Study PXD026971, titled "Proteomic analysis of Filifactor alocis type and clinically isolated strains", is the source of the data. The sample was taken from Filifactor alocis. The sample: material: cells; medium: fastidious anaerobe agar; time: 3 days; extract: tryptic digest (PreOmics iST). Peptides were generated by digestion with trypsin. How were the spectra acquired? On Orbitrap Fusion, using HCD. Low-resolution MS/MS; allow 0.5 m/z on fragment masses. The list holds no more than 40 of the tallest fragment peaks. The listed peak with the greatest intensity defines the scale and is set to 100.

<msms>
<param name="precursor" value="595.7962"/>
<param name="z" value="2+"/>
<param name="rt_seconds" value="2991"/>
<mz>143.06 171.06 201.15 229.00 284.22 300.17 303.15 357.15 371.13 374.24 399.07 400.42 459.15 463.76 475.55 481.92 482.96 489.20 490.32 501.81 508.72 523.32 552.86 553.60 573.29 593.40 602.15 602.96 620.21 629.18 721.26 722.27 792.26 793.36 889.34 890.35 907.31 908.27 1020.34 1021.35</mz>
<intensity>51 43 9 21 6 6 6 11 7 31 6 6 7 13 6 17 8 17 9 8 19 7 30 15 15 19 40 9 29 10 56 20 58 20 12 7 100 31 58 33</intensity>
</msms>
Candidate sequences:
- AVIDATMDAGAR | very strong, 99%
Modified residues: none
Cleavages seen: 8 of 11
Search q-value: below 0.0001
Protein: Cell shape-determining protein MreB (mreB, D6GR72)
Protein positions: 117-128
Measured neutral mass: 1189.578 Da
Order taken from the database: A1-V2, G10-R12
Assignments: 907.31 = y9, 1020.34 = y10, 792.26 = y8, 721.26 = y7, 143.06 = a2, 171.06 = b2, 1021.35 = y10+i, 908.27 = y9+i, 374.24 = y4, 620.21 = y6, 229.00 = y2-NH3, 793.36 = y8+i, 722.27 = y7+i, 489.20 = y5, 889.34 = y9-H2O, 357.15 = y4-NH3, 501.81 = y10-H2O²⁺, 371.13 = a4, 284.22 = b3, 399.07 = b4, 303.15 = y3